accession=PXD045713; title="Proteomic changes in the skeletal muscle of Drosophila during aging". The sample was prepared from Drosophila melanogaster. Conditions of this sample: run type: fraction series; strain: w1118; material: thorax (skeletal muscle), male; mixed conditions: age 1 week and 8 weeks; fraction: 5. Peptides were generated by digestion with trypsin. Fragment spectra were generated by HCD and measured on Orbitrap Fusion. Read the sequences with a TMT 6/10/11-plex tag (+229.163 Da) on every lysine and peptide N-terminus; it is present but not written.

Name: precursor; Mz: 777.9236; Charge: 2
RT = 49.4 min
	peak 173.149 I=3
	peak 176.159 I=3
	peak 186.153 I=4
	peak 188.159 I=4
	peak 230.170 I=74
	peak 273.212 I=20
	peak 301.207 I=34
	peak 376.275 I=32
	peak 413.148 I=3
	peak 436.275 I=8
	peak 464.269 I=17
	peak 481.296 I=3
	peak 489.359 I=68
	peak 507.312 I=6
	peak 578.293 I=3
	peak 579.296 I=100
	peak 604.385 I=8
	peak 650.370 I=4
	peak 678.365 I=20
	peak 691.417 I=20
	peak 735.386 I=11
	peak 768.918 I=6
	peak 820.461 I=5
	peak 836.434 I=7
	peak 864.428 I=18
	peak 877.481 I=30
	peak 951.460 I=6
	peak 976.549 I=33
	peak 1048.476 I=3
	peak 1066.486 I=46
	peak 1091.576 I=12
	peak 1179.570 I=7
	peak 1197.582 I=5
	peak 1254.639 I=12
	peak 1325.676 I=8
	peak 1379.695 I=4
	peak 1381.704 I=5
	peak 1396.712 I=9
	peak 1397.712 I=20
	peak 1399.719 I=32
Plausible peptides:
* AYDVGESDLK, probability 0.99
PTMs: only the fixed ones
Monoisotopic mass: 1553.8343 Da
Error: -1.1 ppm
Share of listed intensity explained: 84%
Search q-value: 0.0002
Species: Drosophila melanogaster
Order not shown by the fragments: none
Assignments: whole tag at 230.170; a1 at 273.212; b1 at 301.207; y1 at 376.275; a2 at 436.275; b2 at 464.269; y2 at 489.359; b3 at 579.296; y3 at 604.385; a4 at 650.370; b4 at 678.365; y4 at 691.417; b5 at 735.386; p-H2O++ at 768.918; y5 at 820.461; a6 at 836.434; b6 at 864.428; y6 at 877.481; b7 at 951.460; y7 at 976.549; b8-H2O at 1048.476; b8 at 1066.486; y8 at 1091.576; b9 at 1179.570; y9 at 1254.639